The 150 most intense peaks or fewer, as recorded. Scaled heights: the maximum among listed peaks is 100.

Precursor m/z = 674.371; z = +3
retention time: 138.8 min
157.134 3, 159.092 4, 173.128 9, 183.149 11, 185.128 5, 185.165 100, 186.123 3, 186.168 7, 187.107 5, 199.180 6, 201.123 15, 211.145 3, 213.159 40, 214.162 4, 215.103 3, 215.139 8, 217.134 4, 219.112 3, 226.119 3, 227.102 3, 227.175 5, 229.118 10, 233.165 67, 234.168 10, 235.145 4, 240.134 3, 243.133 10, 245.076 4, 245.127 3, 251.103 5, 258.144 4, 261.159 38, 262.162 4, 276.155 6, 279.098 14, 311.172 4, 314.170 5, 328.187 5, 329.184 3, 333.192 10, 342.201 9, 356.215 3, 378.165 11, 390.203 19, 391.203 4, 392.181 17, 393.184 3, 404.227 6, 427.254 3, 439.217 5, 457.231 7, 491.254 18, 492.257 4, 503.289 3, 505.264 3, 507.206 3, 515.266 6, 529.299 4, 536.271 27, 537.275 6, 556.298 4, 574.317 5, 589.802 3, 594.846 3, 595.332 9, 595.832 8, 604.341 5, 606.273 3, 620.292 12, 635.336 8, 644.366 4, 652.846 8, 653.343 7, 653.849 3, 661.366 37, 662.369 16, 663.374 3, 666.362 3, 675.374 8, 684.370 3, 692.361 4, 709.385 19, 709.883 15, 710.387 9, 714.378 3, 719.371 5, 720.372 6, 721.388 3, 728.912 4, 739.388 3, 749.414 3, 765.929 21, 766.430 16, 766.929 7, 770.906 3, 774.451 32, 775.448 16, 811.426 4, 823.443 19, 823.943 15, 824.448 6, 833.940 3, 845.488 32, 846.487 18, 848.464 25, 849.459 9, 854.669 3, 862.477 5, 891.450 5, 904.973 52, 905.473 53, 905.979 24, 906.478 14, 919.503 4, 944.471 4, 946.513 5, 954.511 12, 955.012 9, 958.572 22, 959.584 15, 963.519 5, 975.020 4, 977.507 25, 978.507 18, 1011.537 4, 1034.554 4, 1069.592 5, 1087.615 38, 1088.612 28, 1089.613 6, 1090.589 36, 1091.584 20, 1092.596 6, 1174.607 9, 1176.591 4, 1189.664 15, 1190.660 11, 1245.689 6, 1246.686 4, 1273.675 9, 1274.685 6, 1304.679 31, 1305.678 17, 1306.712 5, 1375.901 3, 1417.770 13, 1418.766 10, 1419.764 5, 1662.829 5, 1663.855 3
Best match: IVYDILDVLEGRVPYEK [0.99]
Species: Aquifex aeolicus; Order not shown by the fragments: G11-R12, E16-K17
Labelled peaks:
a2 185.165
a2 isotope 186.168
int(DV-CO) 187.107
int(IL-CO) 199.180
int(DI-CO) 201.123
b2 213.159
b2 isotope 214.162
int(DV) 215.103
int(LE-CO) 215.139
int(IL) 227.175
int(DI) 229.118
int(LE) 243.133
int(YD-CO) 251.103
y2-H2O 258.144
y2 276.155
int(YD) 279.098
int(LDV) 328.187
int(DIL) 342.201
int(VYD) 378.165
int(YDI) 392.181
int(YDI) isotope 393.184
y3 439.217
int(DILD) 457.231
b4 491.254
b4 isotope 492.257
int(YDIL) 505.264
y4 536.271
y4 isotope 537.275
y10++ 595.332
y10++ isotope 595.832
b5 604.341
y5 635.336
y11++ 652.846
y11++ isotope 653.343
y11++ 2nd isotope 653.849
y12++ 709.385
y12++ isotope 709.883
y12++ 2nd isotope 710.387
y13++ 765.929
y13++ isotope 766.430
y13++ 2nd isotope 766.929
y14++ 823.443
y14++ isotope 823.943
y14++ 2nd isotope 824.448
y7 848.464
y15++ 904.973
y15++ isotope 905.473
y15++ 2nd isotope 905.979
y15++ 3rd isotope 906.478
y16++ 954.511
y16++ isotope 955.012
y8 977.507
y8 isotope 978.507
y9 1090.589
y9 isotope 1091.584
y9 2nd isotope 1092.596
y10 1189.664
y10 isotope 1190.660
y11 1304.679
y11 isotope 1305.678
y12 1417.770
y12 isotope 1418.766
y12 2nd isotope 1419.764

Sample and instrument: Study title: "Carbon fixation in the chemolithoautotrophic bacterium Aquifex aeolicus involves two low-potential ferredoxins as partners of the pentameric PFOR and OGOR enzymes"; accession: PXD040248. The sample was prepared from Aquifex aeolicus. Recorded for this sample: strain: VF5; material: cells; medium: SME mineral medium with H2/CO2 and thiosulfate; time: late exponential phase; extract: soluble fraction. Digest: trypsin. Mass spectrometer Q Exactive, fragmentation HCD.